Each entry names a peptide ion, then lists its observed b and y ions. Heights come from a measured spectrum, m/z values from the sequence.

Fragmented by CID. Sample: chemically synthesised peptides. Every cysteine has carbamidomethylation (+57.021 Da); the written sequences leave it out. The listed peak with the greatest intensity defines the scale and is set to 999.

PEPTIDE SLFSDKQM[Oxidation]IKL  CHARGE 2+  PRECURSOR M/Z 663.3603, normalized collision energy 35
201.123	53	b2
260.197	196	y2
339.676	1	b6²⁺
348.192	84	b3
373.281	44	y3
388.739	32	y6²⁺
403.706	7	b7²⁺
435.224	29	b4
446.252	19	y7²⁺
477.223	34	b8²⁺
489.768	99	y8²⁺
520.316	84	y4
533.766	28	b9²⁺
550.251	95	b5
563.302	999	y9²⁺
597.813	122	b10²⁺
619.844	63	y10²⁺
648.375	147	y5
678.346	23	b6
776.470	257	y6
806.404	74	b7
891.497	118	y7
953.440	150	b8
978.529	274	y8
1066.524	623	b9
1125.597	168	y9
1194.619	8	b10

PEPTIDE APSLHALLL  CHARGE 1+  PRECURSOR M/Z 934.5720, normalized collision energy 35
358.270	1	y3
369.213	4	b4
429.307	1	y4
506.272	82	b5
566.366	43	y5
577.309	147	b6
679.450	33	y6
690.393	430	b7
766.482	23	y7
803.477	999	b8
863.535	9	y8

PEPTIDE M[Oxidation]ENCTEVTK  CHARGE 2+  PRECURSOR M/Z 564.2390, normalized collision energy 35
248.160	415	y2
277.085	223	b2
289.163	2	y5²⁺
347.229	294	y3
369.179	14	y6²⁺
391.128	180	b3
426.200	68	y7²⁺
476.271	314	y4
490.721	8	y8²⁺
551.159	132	b4
577.319	253	y5
652.207	46	b5
737.350	634	y6
781.249	157	b6
851.393	999	y7
880.318	281	b7
980.435	94	y8
981.365	224	b8

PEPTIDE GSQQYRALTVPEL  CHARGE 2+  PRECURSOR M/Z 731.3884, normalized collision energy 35
261.145	6	y2
273.119	1	b3
358.197	571	y3
360.675	1	b6²⁺
396.193	1	b7²⁺
401.178	2	b4
452.735	2	b8²⁺
457.266	48	y4
503.259	5	b9²⁺
531.303	3	y9²⁺
552.793	23	b10²⁺
558.313	19	y5
564.241	9	b5
601.320	14	b11²⁺
659.362	8	y11²⁺
665.841	42	b12²⁺
671.397	8	y6
702.878	11	y12²⁺
720.342	8	b6
742.435	3	y7
791.379	10	b7
898.536	12	y8
904.464	75	b8
1005.511	73	b9
1061.599	9	y9
1104.580	999	b10
1189.658	3	y10
1201.632	3	b11
1317.716	1	y11
1330.675	1	b12

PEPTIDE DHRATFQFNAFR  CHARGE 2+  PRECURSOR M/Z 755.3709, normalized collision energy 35
253.093	1	b2
322.187	1	y2
364.677	1	b6²⁺
393.224	1	y3
409.194	2	b3
428.707	1	b7²⁺
465.235	1	y7²⁺
480.231	1	b4
502.241	1	b8²⁺
507.267	2	y4
551.277	1	y9²⁺
559.262	2	b9²⁺
581.279	2	b5
594.781	4	b10²⁺
629.328	9	y10²⁺
654.336	3	y5
668.315	4	b11²⁺
697.857	999	y11²⁺
728.347	2	b6
782.394	2	y6
856.406	2	b7
929.463	3	y7
1003.474	2	b8
1030.510	4	y8
1101.548	15	y9
1117.517	1	b9
1188.554	2	b10
1257.649	1	y10
1335.623	4	b11

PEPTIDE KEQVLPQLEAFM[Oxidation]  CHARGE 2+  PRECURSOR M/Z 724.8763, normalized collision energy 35
258.145	14	b2
313.122	59	y2
348.208	2	b6²⁺
384.159	43	y3
386.203	6	b3
412.237	4	b7²⁺
485.272	85	b4
513.201	43	y4
533.301	5	b9²⁺
568.819	17	b10²⁺
598.356	875	b5
626.285	38	y5
642.353	51	b11²⁺
695.409	15	b6
754.344	11	y6
823.467	36	b7
851.397	999	y7
936.551	87	b8
964.481	141	y8
1063.549	11	y9
1065.594	117	b9
1136.631	108	b10
1191.608	6	y10
1283.699	85	b11
1320.650	1	y11

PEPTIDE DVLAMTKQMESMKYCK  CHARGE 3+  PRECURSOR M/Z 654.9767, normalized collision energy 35
215.103	79	b2
307.143	25	y2
328.187	75	b3
365.175	9	y5²⁺
380.207	9	b7²⁺
399.224	73	b4
408.691	82	y6²⁺
444.236	13	b8²⁺
470.207	82	y3
473.212	21	y7²⁺
530.264	42	b5
538.732	36	y8²⁺
574.278	33	b10²⁺
598.302	89	y4
602.762	68	y9²⁺
617.794	77	b11²⁺
631.312	98	b6
666.809	63	y10²⁺
683.314	10	b12²⁺
717.333	261	y11²⁺
729.342	67	y5
747.362	56	b13²⁺
759.407	64	b7
782.853	657	y12²⁺
816.374	146	y6
818.372	999	y13²⁺
828.893	91	b14²⁺
874.914	988	y14²⁺
887.466	54	b8
908.909	74	b15²⁺
924.448	24	y15²⁺
945.417	63	y7
1018.506	18	b9
1076.457	33	y8
1147.549	15	b10
1204.516	25	y9
1332.611	3	y10
1365.621	4	b12
1493.716	1	b13

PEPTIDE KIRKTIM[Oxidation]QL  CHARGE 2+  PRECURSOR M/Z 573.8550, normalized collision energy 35
242.186	202	b2
260.160	91	y2
314.219	3	b5²⁺
370.761	31	b6²⁺
398.287	162	b3
407.196	231	y3
444.278	178	b7²⁺
453.266	134	y7²⁺
508.308	999	b8²⁺
509.808	204	y8²⁺
520.280	101	y4
526.382	166	b4
621.328	24	y5
627.430	56	b5
740.514	432	b6
749.423	126	y6
887.549	399	b7
905.524	115	y7
1015.608	3	b8
1018.608	41	y8

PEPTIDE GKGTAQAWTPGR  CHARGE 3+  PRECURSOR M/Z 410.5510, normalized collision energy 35
165.100	77	y3²⁺
175.119	62	y1
186.124	106	b2
208.119	2	b5²⁺
215.624	121	y4²⁺
232.140	41	y2
243.145	20	b3
272.148	147	b6²⁺
307.666	221	b7²⁺
308.664	404	y5²⁺
329.193	705	y3
344.182	135	y6²⁺
344.193	135	b4
400.706	999	b8²⁺
408.212	2	y7²⁺
415.230	17	b5
430.241	755	y4
443.730	58	y8²⁺
451.230	635	b9²⁺
494.254	37	y9²⁺
499.756	22	b10²⁺
522.765	124	y10²⁺
528.267	37	b11²⁺
543.289	210	b6
586.812	44	y11²⁺
614.326	249	b7
616.320	290	y5
687.357	111	y6
800.405	40	b8
901.453	42	b9
987.501	5	y9

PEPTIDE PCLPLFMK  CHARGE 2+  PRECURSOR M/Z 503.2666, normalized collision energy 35
147.113	25	y1
258.091	494	b2
278.153	96	y2
371.175	289	b3
425.222	78	y3
454.740	37	y7²⁺
468.228	18	b4
538.306	14	y4
581.312	93	b5
635.359	774	y5
728.380	206	b6
748.443	999	y6
859.420	151	b7
908.473	404	y7

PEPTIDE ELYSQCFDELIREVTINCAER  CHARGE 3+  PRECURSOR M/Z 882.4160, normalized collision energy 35
268.118	2	y4²⁺
304.162	27	y2
325.140	9	y5²⁺
375.199	25	y3
406.197	23	b3
432.206	29	y7²⁺
481.740	11	y8²⁺
493.229	20	b4
535.229	66	y4
621.288	22	b5
624.312	408	y10²⁺
649.272	311	y5
680.854	174	y11²⁺
737.396	77	y12²⁺
762.356	327	y6
777.867	82	b12²⁺
781.319	69	b6
801.917	414	y13²⁺
842.388	211	b13²⁺
859.431	200	y14²⁺
863.404	999	y7
891.922	20	b14²⁺
928.387	24	b7
942.446	109	b15²⁺
962.472	90	y8
1043.414	18	b8
1056.009	33	b17²⁺
1091.515	61	y9
1171.543	5	b19²⁺
1172.456	18	b9
1236.064	75	b20²⁺
1247.616	5	y10
1285.541	24	b10
1360.700	6	y11
1398.625	45	b11
1473.784	1	y12
1554.726	6	b12
1602.827	3	y13
1996.969	2	b16

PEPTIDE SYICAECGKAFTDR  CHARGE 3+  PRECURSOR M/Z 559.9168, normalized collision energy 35
175.119	27	y1
251.103	140	b2
290.146	3	y2
305.153	1	y5²⁺
364.187	59	b3
369.201	3	y6²⁺
391.194	18	y3
397.711	11	y7²⁺
524.217	29	b4
535.226	13	b9²⁺
538.262	497	y4
542.248	81	y9²⁺
570.744	10	b10²⁺
577.767	100	y10²⁺
595.254	15	b5
609.299	27	y5
644.278	11	b11²⁺
657.782	720	y11²⁺
694.802	5	b12²⁺
714.324	999	y12²⁺
724.297	18	b6
737.394	3	y6
752.316	50	b13²⁺
794.416	1	y7
795.856	9	y13²⁺
884.328	3	b7
941.349	1	b8
954.446	4	y8
1069.444	1	b9
1083.489	1	y9
1140.481	3	b10
1154.526	1	y10

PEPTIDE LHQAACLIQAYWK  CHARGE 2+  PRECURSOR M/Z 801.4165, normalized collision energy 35
251.150	600	b2
333.192	308	y2
341.160	155	b6²⁺
379.209	652	b3
450.246	76	b4
454.245	190	b8²⁺
496.255	658	y3
518.274	213	b9²⁺
521.283	332	b5
541.279	234	y8²⁺
567.293	448	y4
576.797	209	y9²⁺
612.316	315	y10²⁺
635.324	273	b11²⁺
676.345	189	y11²⁺
681.314	234	b6
695.351	367	y5
728.364	910	b12²⁺
794.398	300	b7
808.435	140	y6
907.482	631	b8
921.519	317	y7
1035.540	240	b9
1081.550	671	y8
1106.578	491	b10
1152.587	499	y9
1223.624	936	y10
1269.641	423	b11
1351.683	999	y11
1455.720	332	b12
1488.742	24	y12